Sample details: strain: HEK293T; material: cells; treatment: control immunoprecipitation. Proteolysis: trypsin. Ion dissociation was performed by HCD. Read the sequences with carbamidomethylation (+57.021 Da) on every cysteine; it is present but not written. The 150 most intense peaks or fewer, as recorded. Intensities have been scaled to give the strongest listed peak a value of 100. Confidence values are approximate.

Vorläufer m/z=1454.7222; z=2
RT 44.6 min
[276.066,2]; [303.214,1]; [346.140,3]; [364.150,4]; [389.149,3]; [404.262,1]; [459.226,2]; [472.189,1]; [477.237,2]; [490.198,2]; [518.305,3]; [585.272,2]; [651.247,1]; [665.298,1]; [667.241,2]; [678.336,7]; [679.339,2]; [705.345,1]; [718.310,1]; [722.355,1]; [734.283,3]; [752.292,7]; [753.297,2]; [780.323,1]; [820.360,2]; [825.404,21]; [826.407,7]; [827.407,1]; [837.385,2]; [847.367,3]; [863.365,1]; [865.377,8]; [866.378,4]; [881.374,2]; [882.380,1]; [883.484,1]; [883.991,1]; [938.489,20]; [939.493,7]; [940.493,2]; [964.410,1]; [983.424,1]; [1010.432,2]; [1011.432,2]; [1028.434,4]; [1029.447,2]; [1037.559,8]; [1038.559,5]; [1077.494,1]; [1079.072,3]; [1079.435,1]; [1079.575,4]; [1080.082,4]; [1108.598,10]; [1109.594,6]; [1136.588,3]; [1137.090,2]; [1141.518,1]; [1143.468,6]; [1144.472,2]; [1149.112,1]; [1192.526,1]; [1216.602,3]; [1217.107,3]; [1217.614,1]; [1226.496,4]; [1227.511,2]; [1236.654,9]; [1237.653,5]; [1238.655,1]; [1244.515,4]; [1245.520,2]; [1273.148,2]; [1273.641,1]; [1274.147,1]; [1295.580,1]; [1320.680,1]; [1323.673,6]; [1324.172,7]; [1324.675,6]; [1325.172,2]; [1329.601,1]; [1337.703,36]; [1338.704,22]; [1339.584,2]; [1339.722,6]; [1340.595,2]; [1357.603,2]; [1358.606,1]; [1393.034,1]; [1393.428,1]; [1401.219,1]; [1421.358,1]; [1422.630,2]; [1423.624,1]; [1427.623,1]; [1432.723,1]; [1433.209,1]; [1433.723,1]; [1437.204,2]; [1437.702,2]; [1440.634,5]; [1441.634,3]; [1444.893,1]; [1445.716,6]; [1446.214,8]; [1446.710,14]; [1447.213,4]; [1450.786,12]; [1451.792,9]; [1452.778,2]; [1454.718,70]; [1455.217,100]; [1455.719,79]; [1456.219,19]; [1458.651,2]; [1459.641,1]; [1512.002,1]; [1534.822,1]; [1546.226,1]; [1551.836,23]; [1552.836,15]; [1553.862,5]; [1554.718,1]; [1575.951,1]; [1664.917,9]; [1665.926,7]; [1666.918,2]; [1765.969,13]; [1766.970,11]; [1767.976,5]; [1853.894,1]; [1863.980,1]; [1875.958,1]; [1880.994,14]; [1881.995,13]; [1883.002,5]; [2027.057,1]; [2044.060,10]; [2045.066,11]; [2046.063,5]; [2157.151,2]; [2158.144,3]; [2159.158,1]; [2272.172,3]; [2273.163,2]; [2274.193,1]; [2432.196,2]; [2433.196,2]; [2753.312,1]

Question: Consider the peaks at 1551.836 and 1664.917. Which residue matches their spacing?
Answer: For a gap of 113.081, the match is leucine or isoleucine (L/I), with residue mass 113.084.

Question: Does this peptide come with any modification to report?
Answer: None.

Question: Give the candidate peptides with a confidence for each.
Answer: FDTLCDLYDTLTITQAVIFCNTKR
Match probability: 0.99

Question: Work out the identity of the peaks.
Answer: 1455.217 = precursor^2+ isotope | 1455.719 = precursor^2+ 2nd isotope | 1454.718 = precursor^2+ | 1337.703 = y11 | 1551.836 = y13 | 1338.704 = y11 isotope | 825.404 = y6 | 938.489 = y7 | 1456.219 = precursor^2+ 3rd isotope | 1552.836 = y13 isotope | 1446.710 = precursor-H2O^2+ 2nd isotope | 1880.994 = y16 | 1765.969 = y15 | 1881.995 = y16 isotope | 1450.786 = y12 | 1766.970 = y15 isotope | 2045.066 = y17 isotope | 2044.060 = y17 | 1108.598 = y9 | 1236.654 = y10 | 1451.792 = y12 isotope | 1664.917 = y14 | 1446.214 = precursor-H2O^2+ isotope | 865.377 = b7 | 1037.559 = y8 | 678.336 = y5 | 939.493 = y7 isotope | 752.292 = b6 | 1324.172 = y22^2+ isotope | 1665.926 = y14 isotope | 826.407 = y6 isotope | 1324.675 = y22^2+ 2nd isotope | 1143.468 = b9 | 1109.594 = y9 isotope | 1445.716 = precursor-H2O^2+ | 1323.673 = y22^2+ | 1440.634 = b12-H2O | 2046.063 = y17 2nd isotope | 1237.653 = y10 isotope | 1038.559 = y8 isotope | 1767.976 = y15 2nd isotope | 1883.002 = y16 2nd isotope | 1244.515 = b10 | 1447.213 = precursor-H2O^2+ 3rd isotope | 1079.575 = y18^2+ isotope | 364.150 = b3 | 866.378 = b7 isotope | 1028.434 = b8 | 1226.496 = b10-H2O | 1080.082 = y18^2+ 2nd isotope | 518.305 = y4 | 1217.107 = y20^2+ isotope | 1441.634 = b12-H2O isotope | 2158.144 = y18 isotope | 847.367 = b7-H2O | 389.149 = int. LCD | 1079.072 = y18^2+ | 2272.172 = y19 | 1136.588 = y19^2+ | 1216.602 = y20^2+ | 346.140 = b3-H2O | 734.283 = b6-H2O | 1245.520 = b10 isotope | 1357.603 = b11 | 1458.651 = b12 | 679.339 = y5 isotope | 2157.151 = y18 | 837.385 = a7 | 1011.432 = b8-H2O isotope | 477.237 = b4 | 2273.163 = y19 isotope | 1144.472 = b9 isotope | 1137.090 = y19^2+ isotope | 1339.584 = b11-H2O | 1666.918 = y14 2nd isotope | 276.066 = int. CD | 490.198 = int. DTLC | 2433.196 = y20 isotope | 1010.432 = b8-H2O | 940.493 = y7 2nd isotope | 1325.172 = y22^2+ 3rd isotope | 1273.148 = y21^2+ | 2432.196 = y20 | 1340.595 = b11-H2O isotope | 459.226 = b4-H2O | 753.297 = b6 isotope | 1238.655 = y10 2nd isotope | 827.407 = y6 2nd isotope | 1273.641 = y21^2+ isotope | 883.484 = y15^2+ | 1358.606 = b11 isotope | 1863.980 = y16-NH3 | 404.262 = y3 | 303.214 = y2 | 1274.147 = y21^2+ 2nd isotope | 1217.614 = y20^2+ 2nd isotope | 2159.158 = y18 2nd isotope | 1329.601 = a11 | 883.991 = y15^2+ isotope | 1320.680 = y11-NH3

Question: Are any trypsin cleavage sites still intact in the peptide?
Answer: 1; cleavage was missed after K23.